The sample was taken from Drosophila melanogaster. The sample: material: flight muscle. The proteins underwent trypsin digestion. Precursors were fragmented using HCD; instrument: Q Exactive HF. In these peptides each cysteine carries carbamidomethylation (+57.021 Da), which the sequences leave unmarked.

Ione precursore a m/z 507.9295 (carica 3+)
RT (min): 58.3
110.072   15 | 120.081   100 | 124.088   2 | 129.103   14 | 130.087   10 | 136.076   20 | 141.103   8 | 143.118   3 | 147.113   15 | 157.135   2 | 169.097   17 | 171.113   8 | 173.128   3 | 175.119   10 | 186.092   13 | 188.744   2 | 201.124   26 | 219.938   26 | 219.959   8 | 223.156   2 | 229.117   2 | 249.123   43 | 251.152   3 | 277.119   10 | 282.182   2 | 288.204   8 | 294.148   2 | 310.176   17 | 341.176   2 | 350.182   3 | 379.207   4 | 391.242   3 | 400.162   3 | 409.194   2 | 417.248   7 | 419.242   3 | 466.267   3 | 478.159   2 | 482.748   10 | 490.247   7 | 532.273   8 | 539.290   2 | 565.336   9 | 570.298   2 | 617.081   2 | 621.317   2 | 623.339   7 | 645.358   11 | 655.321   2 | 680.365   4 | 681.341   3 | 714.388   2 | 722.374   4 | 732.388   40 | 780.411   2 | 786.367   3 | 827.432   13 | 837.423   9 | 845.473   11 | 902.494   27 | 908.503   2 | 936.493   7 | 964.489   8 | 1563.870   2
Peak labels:
147.113  y1 +K
310.176  y2 +Y
466.267  y4 +GV
565.336  y5 +V
680.365  y6 +D
827.432  y7 +F
964.489  y8 +H
482.748  y8++
539.290  y9++ +L
623.339  y11++ +PA
277.119  b2 +FE
129.103  y1-H2O
130.087  y1-NH3
249.123  a2
141.103  int. PA-CO
169.097  int. PA
223.156  int. LH-CO
251.152  int. LH
282.182  int. PAL
400.162  int. HFD
419.242  int. PALH
681.341  int. PALHFD
110.072  imm H
120.081  imm F
136.076  imm Y
Possible sequences:
1. FEPALHFDVGVYK: 0.99
Modifications: none
Precursor mass error: +0.2 ppm
Backbone bonds with an ion: 9 of 12
Precursor neutral mass: 1520.767 Da
Looks chimeric with: LGLSLDELR, charge 2, m/z 508.29; its peaks: b2 171.113, y1 175.119, y2 288.204, y3 417.248, y4 532.273, y5 645.358, y6 732.388, y7 845.473, y8 902.494